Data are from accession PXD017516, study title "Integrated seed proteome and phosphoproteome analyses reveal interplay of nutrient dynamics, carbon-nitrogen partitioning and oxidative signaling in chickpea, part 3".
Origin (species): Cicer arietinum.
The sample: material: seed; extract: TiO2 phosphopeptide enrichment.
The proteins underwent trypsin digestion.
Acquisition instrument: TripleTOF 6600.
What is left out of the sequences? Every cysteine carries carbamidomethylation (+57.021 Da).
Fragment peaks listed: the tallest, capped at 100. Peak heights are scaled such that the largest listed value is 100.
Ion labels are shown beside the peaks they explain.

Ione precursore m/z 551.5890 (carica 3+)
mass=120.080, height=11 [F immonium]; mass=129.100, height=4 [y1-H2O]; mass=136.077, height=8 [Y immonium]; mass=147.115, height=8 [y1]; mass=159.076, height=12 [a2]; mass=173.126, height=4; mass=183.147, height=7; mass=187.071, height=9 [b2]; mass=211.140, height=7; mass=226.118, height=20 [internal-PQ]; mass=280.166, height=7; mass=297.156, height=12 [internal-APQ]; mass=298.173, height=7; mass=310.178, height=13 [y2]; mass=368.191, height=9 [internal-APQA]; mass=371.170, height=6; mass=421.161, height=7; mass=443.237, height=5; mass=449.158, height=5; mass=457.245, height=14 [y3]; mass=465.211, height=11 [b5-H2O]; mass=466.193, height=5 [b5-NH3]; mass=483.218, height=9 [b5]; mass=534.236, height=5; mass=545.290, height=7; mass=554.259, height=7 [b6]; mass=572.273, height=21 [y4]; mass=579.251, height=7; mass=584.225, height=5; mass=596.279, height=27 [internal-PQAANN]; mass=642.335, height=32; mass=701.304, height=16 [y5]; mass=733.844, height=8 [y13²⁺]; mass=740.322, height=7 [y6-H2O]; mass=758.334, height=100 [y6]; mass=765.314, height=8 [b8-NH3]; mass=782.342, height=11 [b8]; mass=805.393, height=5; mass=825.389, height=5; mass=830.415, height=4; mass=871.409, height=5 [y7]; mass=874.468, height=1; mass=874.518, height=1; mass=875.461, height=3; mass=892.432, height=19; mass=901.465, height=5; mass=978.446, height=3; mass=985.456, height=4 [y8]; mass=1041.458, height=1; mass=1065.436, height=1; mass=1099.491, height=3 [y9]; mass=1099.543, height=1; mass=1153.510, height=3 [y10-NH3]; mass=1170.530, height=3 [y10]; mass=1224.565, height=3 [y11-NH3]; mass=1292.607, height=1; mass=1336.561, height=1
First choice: DAPQAANNLGEDFYK
Chance of being right: 99%
Other possibilities: none in contention
Monoisotopic mass: 1651.7478 Da | Mass error: -1.6 ppm | Share of listed intensity explained: 70% | Backbone bonds with an ion: 11 of 14 | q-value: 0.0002 | Organism: Cicer arietinum | Precursor neutral mass: 1651.745 Da | Order not fixed by the main ion series: D1-A2, P3-A5